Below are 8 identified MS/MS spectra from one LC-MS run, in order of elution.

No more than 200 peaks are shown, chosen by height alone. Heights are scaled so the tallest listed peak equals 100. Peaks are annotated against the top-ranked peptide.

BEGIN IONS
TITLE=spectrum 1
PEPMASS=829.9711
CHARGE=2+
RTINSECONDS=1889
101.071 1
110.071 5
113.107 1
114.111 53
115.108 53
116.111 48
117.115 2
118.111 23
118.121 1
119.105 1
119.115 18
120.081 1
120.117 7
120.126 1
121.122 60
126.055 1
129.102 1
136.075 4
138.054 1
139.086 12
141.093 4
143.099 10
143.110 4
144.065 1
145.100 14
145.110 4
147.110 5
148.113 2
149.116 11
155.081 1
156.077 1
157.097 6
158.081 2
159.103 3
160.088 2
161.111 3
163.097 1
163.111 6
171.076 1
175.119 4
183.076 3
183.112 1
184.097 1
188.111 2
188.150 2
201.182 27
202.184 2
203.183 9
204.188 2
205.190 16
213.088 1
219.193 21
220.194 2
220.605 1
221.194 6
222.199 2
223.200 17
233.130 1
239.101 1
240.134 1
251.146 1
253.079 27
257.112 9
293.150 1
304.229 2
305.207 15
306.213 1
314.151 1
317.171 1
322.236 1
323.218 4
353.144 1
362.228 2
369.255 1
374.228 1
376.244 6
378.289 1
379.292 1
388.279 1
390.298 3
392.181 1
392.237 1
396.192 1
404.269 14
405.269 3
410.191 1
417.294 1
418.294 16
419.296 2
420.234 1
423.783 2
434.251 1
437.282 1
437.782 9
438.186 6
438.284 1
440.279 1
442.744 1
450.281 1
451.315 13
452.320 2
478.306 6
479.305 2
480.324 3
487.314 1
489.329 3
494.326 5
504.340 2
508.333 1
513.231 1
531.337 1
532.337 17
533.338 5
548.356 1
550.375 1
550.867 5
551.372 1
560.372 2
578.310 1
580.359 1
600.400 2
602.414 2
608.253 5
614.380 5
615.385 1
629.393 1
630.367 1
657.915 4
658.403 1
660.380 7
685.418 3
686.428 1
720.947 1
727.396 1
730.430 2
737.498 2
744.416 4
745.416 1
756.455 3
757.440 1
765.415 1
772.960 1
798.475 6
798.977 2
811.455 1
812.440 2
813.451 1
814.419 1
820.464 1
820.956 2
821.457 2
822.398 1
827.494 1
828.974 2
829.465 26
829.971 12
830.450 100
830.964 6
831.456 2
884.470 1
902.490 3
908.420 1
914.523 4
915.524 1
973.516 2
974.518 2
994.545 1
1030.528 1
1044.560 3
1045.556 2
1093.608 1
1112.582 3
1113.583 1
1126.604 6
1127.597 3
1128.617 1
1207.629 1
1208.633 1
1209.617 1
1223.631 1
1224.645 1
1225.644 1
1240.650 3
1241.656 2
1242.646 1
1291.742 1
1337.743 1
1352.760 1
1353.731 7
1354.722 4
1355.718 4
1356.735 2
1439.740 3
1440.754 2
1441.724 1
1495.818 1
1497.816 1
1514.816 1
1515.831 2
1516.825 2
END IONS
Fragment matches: {"451.315": "y1", "614.380": "y2", "685.418": "y3", "756.455": "y4", "827.494": "y5", "914.523": "y6", "1126.604": "y8", "1240.650": "y9", "418.294": "b1", "532.337": "b2", "629.393": "b3", "744.416": "b4", "902.490": "b6", "973.516": "b7", "1044.560": "b8", "1207.629": "b9", "1223.631": "y9-17", "727.396": "b4-17", "814.419": "b5-17", "884.470": "b6-18", "390.298": "a1", "504.340": "a2", "820.464": "p-18^2", "820.956": "p-17^2", "829.465": "p^2", "513.231": "internal PDSAAA", "136.075": "Imm-Y", "113.107": "reporter", "114.111": "reporter", "115.108": "reporter", "116.111": "reporter", "117.115": "reporter", "118.111": "reporter", "118.121": "reporter", "119.105": "reporter", "119.115": "reporter", "120.117": "reporter", "121.122": "reporter", "419.296": "b1+i", "452.320": "y1+i", "533.338": "b2+i", "615.385": "y2+i", "745.416": "b4+i", "821.457": "p-17^2+i", "829.971": "p^2+i", "915.524": "y6+i", "974.518": "b7+i", "1045.556": "b8+i", "1208.633": "b9+i", "1224.645": "y9-17+i", "1225.644": "y9-17+2i", "1241.656": "y9+i"}
Proposed peptide: [+304.2054]-LNPDSAAAYK[+304.2054] isolated at M+1 (confidence 0.99)
Precursor neutral mass: 1657.928 Da (M+1 peak)
Order not shown by the fragments: none

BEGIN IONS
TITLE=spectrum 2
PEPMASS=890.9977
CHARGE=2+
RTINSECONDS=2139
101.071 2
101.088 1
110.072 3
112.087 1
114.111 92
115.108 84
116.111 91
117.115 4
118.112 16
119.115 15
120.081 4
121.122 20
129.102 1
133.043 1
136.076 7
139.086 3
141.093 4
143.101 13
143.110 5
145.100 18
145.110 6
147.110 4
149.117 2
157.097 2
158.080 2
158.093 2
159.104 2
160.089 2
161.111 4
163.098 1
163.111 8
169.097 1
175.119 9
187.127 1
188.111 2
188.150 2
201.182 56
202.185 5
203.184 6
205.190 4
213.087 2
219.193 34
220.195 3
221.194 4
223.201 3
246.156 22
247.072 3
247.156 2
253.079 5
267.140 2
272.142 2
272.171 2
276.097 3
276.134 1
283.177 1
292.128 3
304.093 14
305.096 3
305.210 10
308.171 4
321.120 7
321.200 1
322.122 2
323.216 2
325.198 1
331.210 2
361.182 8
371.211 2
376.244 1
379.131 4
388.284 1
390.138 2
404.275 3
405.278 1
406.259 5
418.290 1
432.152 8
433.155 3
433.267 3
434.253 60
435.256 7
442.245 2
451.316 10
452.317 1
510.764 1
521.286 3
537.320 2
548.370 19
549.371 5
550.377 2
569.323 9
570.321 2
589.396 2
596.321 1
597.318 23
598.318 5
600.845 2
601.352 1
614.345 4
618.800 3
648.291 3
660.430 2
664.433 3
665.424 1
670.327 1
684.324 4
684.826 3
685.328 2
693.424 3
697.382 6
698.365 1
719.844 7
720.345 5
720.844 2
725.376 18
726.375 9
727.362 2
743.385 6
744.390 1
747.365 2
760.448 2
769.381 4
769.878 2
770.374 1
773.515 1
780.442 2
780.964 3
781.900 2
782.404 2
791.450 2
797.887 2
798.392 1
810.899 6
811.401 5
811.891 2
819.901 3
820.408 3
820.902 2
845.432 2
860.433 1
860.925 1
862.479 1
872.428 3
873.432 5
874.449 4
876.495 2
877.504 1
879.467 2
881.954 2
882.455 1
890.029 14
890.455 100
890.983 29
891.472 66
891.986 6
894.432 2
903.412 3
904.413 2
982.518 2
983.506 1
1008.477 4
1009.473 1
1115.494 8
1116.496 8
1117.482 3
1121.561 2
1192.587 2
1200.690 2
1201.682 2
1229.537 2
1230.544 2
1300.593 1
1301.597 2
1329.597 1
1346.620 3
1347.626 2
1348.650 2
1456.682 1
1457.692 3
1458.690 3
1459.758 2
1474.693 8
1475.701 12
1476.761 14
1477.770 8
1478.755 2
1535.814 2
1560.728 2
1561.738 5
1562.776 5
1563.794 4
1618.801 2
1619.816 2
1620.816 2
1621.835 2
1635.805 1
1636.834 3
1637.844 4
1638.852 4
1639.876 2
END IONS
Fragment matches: {"175.119": "y1", "246.156": "y2", "361.182": "y3", "648.291": "y6", "747.365": "y7", "894.432": "y8", "1008.477": "y9", "1121.561": "y10", "1192.587": "y11", "589.396": "b3", "660.430": "b4", "773.515": "b5", "158.093": "y1-17", "112.087": "Imm-R-17", "114.111": "reporter", "115.108": "reporter", "116.111": "reporter", "117.115": "reporter", "118.112": "reporter", "119.115": "reporter", "121.122": "reporter", "1009.473": "y9+i"}
Proposed peptide: [+304.2054]-KGVAINFVTADDAR (confidence 0.85); else something unlisted (confidence 0.15)
Precursor neutral mass: 1779.981 Da
Order not shown by the fragments: K1-V3, T9-D11

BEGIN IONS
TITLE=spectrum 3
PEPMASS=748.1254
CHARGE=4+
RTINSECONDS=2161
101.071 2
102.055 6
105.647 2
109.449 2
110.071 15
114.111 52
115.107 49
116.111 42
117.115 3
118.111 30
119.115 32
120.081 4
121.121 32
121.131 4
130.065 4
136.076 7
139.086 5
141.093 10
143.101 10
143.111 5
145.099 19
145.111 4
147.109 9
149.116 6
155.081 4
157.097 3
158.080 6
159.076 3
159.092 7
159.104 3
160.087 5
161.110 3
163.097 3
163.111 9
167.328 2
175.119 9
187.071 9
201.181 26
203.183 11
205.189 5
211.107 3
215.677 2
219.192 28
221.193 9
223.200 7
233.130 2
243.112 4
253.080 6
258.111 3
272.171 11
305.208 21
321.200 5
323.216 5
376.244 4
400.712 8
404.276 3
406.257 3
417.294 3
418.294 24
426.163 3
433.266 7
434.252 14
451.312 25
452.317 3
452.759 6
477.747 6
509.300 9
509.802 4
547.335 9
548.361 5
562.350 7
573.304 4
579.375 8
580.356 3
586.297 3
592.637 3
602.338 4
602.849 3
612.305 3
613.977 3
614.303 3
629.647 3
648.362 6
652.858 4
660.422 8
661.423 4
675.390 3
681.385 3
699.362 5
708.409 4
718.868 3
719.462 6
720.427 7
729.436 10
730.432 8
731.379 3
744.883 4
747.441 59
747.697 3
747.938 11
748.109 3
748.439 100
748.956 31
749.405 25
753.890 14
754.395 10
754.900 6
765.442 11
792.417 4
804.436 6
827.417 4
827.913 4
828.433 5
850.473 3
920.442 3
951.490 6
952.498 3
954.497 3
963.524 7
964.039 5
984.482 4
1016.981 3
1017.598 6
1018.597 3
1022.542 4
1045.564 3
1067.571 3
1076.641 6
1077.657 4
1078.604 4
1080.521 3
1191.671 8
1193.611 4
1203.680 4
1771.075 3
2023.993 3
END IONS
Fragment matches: {"451.312": "y1", "579.375": "y2", "708.409": "y3", "765.442": "y4", "951.490": "y6", "1022.542": "y7", "452.759": "b5^2", "1017.598": "b6", "509.300": "b6^2", "1203.680": "b7", "602.338": "b7^2", "652.858": "b8^2", "753.890": "b10^2", "827.417": "b11^2", "984.482": "b14^2", "562.350": "y2-17", "744.883": "b10-18^2", "101.071": "Imm-Q", "102.055": "Imm-E", "159.092": "Imm-W", "114.111": "reporter", "115.107": "reporter", "116.111": "reporter", "117.115": "reporter", "118.111": "reporter", "119.115": "reporter", "121.121": "reporter", "452.317": "y1+i", "509.802": "b6^2+i", "754.395": "b10^2+i", "754.900": "b10^2+2i", "827.913": "b11^2+i", "952.498": "y6+i", "1018.597": "b6+i"}
Proposed peptide: [+304.2054]-RDNLTLWTSDM[+15.9949]QGEAGEGEQK[+304.2054] (confidence 0.99)
Precursor neutral mass: 2988.472 Da
Order not shown by the fragments: R1-T5, S9-D10, Q12-E14, G16-E17

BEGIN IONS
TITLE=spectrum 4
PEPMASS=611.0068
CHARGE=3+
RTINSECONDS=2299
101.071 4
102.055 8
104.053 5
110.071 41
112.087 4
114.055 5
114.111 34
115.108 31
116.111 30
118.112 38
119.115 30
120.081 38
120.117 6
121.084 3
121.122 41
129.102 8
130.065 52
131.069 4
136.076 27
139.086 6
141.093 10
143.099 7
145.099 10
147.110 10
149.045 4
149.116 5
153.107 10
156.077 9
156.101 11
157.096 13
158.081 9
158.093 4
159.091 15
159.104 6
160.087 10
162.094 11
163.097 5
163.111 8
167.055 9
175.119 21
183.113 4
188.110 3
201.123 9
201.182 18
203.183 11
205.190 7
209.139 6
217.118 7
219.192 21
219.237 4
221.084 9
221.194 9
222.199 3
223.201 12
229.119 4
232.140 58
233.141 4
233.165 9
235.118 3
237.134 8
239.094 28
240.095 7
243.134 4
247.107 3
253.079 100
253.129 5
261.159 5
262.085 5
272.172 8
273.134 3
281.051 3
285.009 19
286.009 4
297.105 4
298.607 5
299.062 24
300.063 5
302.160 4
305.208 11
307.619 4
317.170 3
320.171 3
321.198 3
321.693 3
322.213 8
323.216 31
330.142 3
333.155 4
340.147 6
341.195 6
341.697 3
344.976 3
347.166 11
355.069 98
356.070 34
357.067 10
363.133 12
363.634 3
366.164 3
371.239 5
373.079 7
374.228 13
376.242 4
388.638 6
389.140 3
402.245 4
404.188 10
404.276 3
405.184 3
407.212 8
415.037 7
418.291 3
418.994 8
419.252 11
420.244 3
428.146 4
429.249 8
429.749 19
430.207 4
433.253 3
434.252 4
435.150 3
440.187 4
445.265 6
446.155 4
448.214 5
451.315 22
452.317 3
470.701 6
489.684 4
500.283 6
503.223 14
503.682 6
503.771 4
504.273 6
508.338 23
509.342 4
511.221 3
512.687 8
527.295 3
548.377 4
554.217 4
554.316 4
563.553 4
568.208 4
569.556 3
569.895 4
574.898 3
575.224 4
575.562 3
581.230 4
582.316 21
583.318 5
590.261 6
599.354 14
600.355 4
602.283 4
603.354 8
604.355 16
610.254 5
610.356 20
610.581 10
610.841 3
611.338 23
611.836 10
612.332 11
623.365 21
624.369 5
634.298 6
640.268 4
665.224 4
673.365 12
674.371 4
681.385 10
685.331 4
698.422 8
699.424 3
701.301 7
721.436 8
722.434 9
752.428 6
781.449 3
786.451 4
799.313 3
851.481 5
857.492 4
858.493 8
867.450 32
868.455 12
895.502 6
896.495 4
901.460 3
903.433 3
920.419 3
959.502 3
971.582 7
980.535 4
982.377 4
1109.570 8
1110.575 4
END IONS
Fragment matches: {"451.315": "y1", "508.338": "y2", "623.365": "y3", "722.434": "y4", "851.481": "y5", "419.252": "b1", "582.316": "b2", "681.385": "b3", "752.428": "b4", "867.450": "b5", "980.535": "b6", "1109.570": "b7", "554.316": "a2", "102.055": "Imm-E", "136.076": "Imm-Y", "114.111": "reporter", "115.108": "reporter", "116.111": "reporter", "118.112": "reporter", "119.115": "reporter", "120.117": "reporter", "121.122": "reporter", "452.317": "y1+i", "509.342": "y2+i", "583.318": "b2+i", "624.369": "y3+i", "868.455": "b5+i", "1110.575": "b7+i"}
Proposed peptide: [+304.2054]-NYVADIEVDGK[+304.2054] (confidence 0.90)
Precursor neutral mass: 1829.999 Da
Order not shown by the fragments: none

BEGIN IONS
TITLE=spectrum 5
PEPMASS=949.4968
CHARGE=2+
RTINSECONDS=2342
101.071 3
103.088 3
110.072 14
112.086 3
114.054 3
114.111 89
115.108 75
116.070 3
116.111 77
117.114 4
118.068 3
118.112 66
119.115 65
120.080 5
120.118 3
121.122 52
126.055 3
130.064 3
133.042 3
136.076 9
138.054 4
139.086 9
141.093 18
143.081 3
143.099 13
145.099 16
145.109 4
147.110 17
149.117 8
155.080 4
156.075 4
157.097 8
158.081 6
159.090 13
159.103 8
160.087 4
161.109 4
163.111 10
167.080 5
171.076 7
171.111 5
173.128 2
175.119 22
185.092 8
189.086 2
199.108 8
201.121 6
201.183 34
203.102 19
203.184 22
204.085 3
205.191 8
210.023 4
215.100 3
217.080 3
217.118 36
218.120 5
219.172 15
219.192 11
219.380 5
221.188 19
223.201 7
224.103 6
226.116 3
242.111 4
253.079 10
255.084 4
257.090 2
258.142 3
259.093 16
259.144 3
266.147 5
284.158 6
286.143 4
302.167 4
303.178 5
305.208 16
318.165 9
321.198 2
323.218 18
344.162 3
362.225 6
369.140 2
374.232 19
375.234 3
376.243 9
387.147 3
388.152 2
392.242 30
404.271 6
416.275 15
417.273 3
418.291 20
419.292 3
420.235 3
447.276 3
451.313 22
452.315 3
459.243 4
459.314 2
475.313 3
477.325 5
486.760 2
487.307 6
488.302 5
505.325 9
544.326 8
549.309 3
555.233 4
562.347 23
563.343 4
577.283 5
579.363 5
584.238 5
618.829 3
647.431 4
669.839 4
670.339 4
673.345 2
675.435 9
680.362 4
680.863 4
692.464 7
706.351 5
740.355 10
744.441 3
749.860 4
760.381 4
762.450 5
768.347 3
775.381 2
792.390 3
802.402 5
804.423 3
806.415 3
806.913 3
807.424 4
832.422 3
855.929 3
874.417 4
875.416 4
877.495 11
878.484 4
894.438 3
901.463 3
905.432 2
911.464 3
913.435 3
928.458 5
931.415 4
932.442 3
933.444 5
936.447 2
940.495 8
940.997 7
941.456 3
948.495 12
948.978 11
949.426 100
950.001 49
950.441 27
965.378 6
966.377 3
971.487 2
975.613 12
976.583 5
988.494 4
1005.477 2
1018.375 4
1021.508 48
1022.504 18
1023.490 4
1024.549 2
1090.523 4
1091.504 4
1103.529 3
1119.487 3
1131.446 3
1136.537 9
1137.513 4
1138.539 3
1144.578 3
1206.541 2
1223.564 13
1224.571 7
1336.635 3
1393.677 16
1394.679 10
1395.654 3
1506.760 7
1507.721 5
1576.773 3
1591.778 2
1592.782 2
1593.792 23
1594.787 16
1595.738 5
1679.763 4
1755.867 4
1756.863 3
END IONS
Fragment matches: {"175.119": "y1", "303.178": "y2", "544.326": "y4", "1021.508": "y8", "1136.537": "y9", "1223.564": "y10", "1336.635": "y11", "1393.677": "y12", "1506.760": "y13", "392.242": "b1", "505.325": "b2", "562.347": "b3", "675.435": "b4", "877.495": "b6", "1206.541": "y10-17", "940.495": "p-18^2", "101.071": "Imm-Q", "112.086": "Imm-R-17", "114.111": "reporter", "115.108": "reporter", "116.111": "reporter", "117.114": "reporter", "118.112": "reporter", "119.115": "reporter", "120.118": "reporter", "121.122": "reporter", "940.997": "p-18^2+i", "1022.504": "y8+i", "1224.571": "y10+i", "1394.679": "y12+i"}
Proposed peptide: [+304.2054]-SIGISN[+0.9840]FNSEQIQR (confidence 0.99)
Protein match: Prostaglandin F synthase (C7M84_001074, A0A423TUS2)
Precursor neutral mass: 1896.979 Da
Order not shown by the fragments: F7-E10, Q11-I12

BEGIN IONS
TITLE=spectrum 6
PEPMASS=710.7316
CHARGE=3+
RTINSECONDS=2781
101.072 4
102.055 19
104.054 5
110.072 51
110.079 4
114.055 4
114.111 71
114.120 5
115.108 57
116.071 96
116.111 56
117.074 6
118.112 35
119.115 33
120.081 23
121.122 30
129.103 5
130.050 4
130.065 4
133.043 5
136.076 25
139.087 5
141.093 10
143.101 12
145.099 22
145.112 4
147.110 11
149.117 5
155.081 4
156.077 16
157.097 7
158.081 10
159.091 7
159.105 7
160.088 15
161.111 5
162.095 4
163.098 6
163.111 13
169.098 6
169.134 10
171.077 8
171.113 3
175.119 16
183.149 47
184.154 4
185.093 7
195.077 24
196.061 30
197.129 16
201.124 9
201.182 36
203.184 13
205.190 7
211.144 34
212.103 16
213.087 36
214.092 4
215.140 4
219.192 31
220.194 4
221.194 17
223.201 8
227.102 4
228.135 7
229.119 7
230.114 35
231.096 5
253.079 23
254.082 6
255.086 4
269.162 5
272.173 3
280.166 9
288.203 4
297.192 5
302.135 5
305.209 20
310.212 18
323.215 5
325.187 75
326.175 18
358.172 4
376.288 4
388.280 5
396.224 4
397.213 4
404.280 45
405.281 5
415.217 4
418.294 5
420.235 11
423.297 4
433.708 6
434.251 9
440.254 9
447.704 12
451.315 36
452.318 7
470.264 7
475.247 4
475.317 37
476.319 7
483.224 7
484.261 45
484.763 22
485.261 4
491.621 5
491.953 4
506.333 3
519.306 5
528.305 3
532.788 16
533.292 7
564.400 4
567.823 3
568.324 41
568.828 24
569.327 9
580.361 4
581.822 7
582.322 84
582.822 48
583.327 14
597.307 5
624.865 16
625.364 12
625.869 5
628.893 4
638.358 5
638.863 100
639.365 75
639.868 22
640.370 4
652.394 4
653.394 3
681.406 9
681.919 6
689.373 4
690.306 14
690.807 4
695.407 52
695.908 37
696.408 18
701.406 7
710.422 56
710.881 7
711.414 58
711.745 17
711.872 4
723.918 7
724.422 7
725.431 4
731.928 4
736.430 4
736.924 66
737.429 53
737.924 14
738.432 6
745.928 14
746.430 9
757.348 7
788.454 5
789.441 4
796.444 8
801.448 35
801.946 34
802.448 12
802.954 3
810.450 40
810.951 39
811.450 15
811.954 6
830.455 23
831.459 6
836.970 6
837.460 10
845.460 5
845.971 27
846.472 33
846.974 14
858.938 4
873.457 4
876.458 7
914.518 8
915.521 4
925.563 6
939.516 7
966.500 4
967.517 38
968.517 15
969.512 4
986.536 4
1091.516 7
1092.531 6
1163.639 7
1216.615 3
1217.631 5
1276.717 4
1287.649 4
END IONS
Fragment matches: {"230.114": "y2", "440.254": "y4", "404.280": "b1", "475.317": "b2", "701.406": "b4", "830.455": "b5", "967.517": "b6", "484.261": "b6^2", "532.788": "b7^2", "1163.639": "b8", "582.322": "b8^2", "1276.717": "b9", "638.863": "b9^2", "695.407": "b10^2", "745.928": "b11^2", "810.450": "b12^2", "845.971": "b13^2", "212.103": "y2-18", "213.087": "y2-17", "325.187": "y3-18", "326.175": "y3-17", "736.924": "b11-18^2", "801.448": "b12-18^2", "836.970": "b13-18^2", "376.288": "a1", "939.516": "a6", "169.098": "internal AP", "169.134": "internal PV-28", "183.149": "internal PL-28", "197.129": "internal PV", "211.144": "internal PL", "215.140": "internal LT", "227.102": "internal PE", "228.135": "internal LN", "231.096": "internal TE", "302.135": "internal TEA", "310.212": "internal PVL", "396.224": "internal APLN", "415.217": "internal LTEA", "423.297": "internal PVLL", "102.055": "Imm-E", "110.072": "Imm-H", "114.111": "reporter", "114.120": "reporter", "115.108": "reporter", "116.111": "reporter", "118.112": "reporter", "119.115": "reporter", "121.122": "reporter", "184.154": "internal PL-28+i", "214.092": "y2-17+i", "405.281": "b1+i", "476.319": "b2+i", "484.763": "b6^2+i", "485.261": "b6^2+2i", "533.292": "b7^2+i", "582.822": "b8^2+i", "583.327": "b8^2+2i", "639.365": "b9^2+i", "639.868": "b9^2+2i", "640.370": "b9^2+3i", "695.908": "b10^2+i", "696.408": "b10^2+2i", "737.429": "b11-18^2+i", "737.924": "b11-18^2+2i", "738.432": "b11-18^2+3i", "746.430": "b11^2+i", "801.946": "b12-18^2+i", "802.448": "b12-18^2+2i", "802.954": "b12-18^2+3i", "810.951": "b12^2+i", "811.450": "b12^2+2i", "811.954": "b12^2+3i", "831.459": "b5+i", "846.472": "b13^2+i", "846.974": "b13^2+2i", "968.517": "b6+i", "969.512": "b6+2i"}
Proposed peptide: [+304.2054]-VAPEEHPVLLTEAPLNP (confidence 0.99)
Precursor neutral mass: 2129.173 Da
Order not shown by the fragments: P3-E4, P14-L15, N16-P17

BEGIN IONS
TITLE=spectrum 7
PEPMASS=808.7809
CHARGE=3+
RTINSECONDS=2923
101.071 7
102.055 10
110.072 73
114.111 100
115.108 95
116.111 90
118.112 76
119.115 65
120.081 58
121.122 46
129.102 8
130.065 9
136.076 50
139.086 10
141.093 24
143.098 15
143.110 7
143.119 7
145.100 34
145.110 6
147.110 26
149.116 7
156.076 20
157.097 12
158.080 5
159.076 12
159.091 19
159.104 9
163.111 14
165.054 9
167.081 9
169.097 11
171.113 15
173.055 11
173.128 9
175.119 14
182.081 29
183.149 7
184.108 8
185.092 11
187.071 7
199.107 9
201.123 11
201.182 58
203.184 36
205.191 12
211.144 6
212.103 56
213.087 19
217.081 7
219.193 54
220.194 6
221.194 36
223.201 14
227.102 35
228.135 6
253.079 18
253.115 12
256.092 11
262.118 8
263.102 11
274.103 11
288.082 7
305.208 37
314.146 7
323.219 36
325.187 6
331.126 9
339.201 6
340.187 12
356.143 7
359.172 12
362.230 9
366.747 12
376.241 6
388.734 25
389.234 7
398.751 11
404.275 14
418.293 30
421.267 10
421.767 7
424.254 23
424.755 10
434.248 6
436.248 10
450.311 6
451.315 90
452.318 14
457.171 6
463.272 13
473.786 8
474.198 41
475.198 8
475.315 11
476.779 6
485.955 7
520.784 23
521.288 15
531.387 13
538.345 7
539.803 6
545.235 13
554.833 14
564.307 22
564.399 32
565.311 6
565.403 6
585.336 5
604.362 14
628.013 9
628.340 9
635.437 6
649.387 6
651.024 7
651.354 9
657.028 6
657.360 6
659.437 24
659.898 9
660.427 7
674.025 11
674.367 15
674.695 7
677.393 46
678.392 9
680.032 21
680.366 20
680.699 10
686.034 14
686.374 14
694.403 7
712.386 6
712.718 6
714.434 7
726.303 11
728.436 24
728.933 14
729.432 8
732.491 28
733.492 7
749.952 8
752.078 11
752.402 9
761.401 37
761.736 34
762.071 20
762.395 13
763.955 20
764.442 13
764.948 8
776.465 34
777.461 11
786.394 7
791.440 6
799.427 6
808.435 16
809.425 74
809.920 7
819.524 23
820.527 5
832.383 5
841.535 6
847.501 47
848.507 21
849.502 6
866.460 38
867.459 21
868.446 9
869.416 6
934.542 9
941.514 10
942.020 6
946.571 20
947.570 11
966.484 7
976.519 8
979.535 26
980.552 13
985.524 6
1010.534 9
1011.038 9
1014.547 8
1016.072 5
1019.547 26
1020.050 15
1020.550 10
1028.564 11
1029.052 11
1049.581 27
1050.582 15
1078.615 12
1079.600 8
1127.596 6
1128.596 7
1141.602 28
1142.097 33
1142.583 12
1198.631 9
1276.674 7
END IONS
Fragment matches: {"451.315": "y1", "564.399": "y2", "635.437": "y3", "732.491": "y4", "366.747": "y4^2", "819.524": "y5", "934.542": "y6", "1049.581": "y7", "436.248": "b1", "564.307": "b3", "677.393": "b4", "776.465": "b5", "847.501": "b6", "946.571": "b7", "1276.674": "b11", "114.111": "reporter", "115.108": "reporter", "116.111": "reporter", "118.112": "reporter", "119.115": "reporter", "121.122": "reporter", "452.318": "y1+i", "565.311": "b3+i", "565.403": "y2+i", "678.392": "b4+i", "733.492": "y4+i", "777.461": "b5+i", "820.527": "y5+i", "848.507": "b6+i", "947.570": "b7+i", "1050.582": "y7+i"}
Proposed peptide: [+304.2054]-MGAIVAVTGDGVN[+0.9840]DSPALK[+304.2054] (confidence 0.85); else something unlisted (confidence 0.15)
Precursor neutral mass: 2423.321 Da
Order not shown by the fragments: G2-A3, T8-G11

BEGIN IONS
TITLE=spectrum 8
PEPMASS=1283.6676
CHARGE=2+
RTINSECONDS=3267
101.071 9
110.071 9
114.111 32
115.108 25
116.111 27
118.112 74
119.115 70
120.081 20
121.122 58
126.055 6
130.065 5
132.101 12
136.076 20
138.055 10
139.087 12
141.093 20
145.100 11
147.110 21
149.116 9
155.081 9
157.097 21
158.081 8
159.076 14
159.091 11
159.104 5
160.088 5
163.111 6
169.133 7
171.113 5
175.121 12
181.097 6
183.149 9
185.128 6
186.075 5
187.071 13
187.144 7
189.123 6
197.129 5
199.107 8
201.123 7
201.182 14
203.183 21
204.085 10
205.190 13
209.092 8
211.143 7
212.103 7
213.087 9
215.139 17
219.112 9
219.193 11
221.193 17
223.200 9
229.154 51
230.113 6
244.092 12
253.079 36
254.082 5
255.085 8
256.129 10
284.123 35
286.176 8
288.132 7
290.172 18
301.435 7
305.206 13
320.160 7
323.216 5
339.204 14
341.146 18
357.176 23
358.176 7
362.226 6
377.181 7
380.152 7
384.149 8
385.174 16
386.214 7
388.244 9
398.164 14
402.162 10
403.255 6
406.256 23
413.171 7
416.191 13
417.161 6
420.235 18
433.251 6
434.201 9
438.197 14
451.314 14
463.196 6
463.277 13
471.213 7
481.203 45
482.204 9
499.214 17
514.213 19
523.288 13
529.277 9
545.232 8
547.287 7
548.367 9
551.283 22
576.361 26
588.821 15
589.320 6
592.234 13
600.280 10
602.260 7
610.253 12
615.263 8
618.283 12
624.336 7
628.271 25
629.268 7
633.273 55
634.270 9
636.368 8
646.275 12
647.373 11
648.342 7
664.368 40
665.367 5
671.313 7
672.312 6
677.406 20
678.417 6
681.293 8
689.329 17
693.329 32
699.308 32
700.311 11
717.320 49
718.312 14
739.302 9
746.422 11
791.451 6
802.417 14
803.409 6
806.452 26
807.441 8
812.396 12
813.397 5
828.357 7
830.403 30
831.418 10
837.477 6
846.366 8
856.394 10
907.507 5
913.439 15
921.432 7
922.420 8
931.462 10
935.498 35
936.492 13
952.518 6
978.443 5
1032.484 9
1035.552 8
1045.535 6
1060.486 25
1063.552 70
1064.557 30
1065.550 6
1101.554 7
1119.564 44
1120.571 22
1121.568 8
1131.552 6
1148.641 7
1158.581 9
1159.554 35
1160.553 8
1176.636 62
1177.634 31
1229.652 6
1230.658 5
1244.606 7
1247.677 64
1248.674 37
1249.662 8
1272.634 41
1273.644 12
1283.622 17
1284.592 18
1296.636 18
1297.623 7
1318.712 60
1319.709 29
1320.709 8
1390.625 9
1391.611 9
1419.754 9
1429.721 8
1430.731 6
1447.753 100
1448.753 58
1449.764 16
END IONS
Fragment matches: {"132.101": "y1", "189.123": "y2", "290.172": "y3", "403.255": "y4", "1119.564": "y12", "406.256": "b1", "463.277": "b2", "576.361": "b3", "677.406": "b4", "806.452": "b5", "935.498": "b6", "1063.552": "b7", "1176.636": "b8", "1247.677": "b9", "1318.712": "b10", "1447.753": "b11", "171.113": "y2-18", "1101.554": "y12-18", "1045.535": "b7-18", "1229.652": "b9-18", "1429.721": "b11-18", "548.367": "a3", "1035.552": "a7", "1148.641": "a8", "1419.754": "a11", "244.092": "internal GEG", "284.123": "internal EPG", "286.176": "internal AIT", "320.160": "internal TFA", "341.146": "internal PGEG", "377.181": "internal GTFA", "398.164": "internal PGEGG", "499.214": "internal PGEGGT", "101.071": "Imm-Q", "114.111": "reporter", "115.108": "reporter", "116.111": "reporter", "118.112": "reporter", "119.115": "reporter", "121.122": "reporter", "1064.557": "b7+i", "1120.571": "y12+i", "1121.568": "y12+2i", "1177.634": "b8+i", "1230.658": "b9-18+i", "1248.674": "b9+i", "1319.709": "b10+i", "1320.709": "b10+2i", "1430.731": "b11-18+i", "1448.753": "b11+i", "1449.764": "b11+2i"}
Proposed peptide: [+304.2054]-TGLTEEQLAAEPGEGGTFAITGL (confidence 0.99)
Protein match: Regucalcin (C7M84_013350, A0A423SWB6)
Precursor neutral mass: 2565.321 Da
Order not shown by the fragments: P12-A19

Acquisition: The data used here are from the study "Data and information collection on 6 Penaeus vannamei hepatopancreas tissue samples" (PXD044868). Sample organism: Penaeus vannamei. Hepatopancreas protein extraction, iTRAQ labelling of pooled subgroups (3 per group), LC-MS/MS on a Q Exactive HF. For digestion, trypsin was used. What were the spectra measured on? Q Exactive HF.